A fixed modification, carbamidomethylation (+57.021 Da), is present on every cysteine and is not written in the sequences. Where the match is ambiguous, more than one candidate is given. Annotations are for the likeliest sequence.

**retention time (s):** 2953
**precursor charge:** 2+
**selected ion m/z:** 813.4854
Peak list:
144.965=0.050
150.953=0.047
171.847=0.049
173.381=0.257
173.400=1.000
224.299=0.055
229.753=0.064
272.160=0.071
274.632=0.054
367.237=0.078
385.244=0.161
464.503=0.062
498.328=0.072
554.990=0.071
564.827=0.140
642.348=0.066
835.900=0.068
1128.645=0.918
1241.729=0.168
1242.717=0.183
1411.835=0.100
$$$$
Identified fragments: b3 = 272.160; b4-H2O = 367.237; b4 = 385.244; b5 = 498.328; y10 2+ = 564.827; y10 = 1128.645; b12 = 1241.729; y13 = 1411.835
Likeliest peptide: TIGIIPIDAIFSPIR - probable
Mods: none
Formula: C77H128N18O20
Calculated monoisotopic mass: 1624.9552 Da
Precursor mass error: +0.6 ppm
Explained intensity: 46%
Bonds covered: 5 of 14
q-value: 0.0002
From protein: DNA-directed RNA polymerase subunit alpha (rpoA, A0A0D8FWV2)
Taxon: Ferrimicrobium acidiphilum

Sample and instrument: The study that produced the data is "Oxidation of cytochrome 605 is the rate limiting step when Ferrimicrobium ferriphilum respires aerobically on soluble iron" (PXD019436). Sample: Ferrimicrobium acidiphilum DSM 19497. Recorded for this sample: run type: fraction series; strain: DSM 19497; material: cells; fraction: basic reverse phase fraction 07. Digestion: trypsin. Note that the data were acquired on Orbitrap Fusion with HCD fragmentation.